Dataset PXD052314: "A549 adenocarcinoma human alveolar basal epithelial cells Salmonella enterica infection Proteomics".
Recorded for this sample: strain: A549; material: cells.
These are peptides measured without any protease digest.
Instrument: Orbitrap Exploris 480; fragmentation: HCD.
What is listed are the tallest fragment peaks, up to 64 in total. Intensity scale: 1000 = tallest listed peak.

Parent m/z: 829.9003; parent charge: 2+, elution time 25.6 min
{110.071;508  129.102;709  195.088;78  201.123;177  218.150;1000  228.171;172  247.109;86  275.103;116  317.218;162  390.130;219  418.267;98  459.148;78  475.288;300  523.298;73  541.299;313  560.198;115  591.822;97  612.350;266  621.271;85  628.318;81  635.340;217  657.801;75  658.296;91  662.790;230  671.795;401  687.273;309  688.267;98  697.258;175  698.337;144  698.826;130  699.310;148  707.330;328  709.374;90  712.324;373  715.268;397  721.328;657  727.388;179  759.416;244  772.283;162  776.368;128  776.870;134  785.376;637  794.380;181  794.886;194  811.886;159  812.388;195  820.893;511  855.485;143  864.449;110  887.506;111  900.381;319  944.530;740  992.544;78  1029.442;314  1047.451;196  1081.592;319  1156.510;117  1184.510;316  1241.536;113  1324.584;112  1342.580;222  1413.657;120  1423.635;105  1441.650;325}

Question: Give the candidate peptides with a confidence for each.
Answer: (pyro)-QYDSTHGKFHGTVKA
Confidence in the match: very high
Next best: none

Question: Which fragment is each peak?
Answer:
110.07 H immonium
195.09 internal HG
201.12 y2-NH3
218.15 y2
228.17 internal VK
247.11 a2
275.10 b2
317.22 y3
390.13 b3
418.27 y4
459.15 b4-H2O
475.29 y5
541.30 y10++
560.20 b5-H2O
591.82 y11++
612.35 y6
621.27 b11++
635.34 y12++
662.79 b12-H2O++
671.80 b12++
687.27 a6
697.26 b6-H2O
712.32 b13-H2O++
715.27 b6
721.33 b13++
759.42 y7
772.28 b7
776.37 b14-H2O++
776.87 b14-NH3++
785.38 b14++
820.89 prec-H2O++
887.51 y8
900.38 b8
944.53 y9
1029.44 b9-H2O
1047.45 b9
1081.59 y10
1156.51 a10
1184.51 b10
1241.54 b11
1342.58 b12
1413.66 a13
1423.64 b13-H2O
1441.65 b13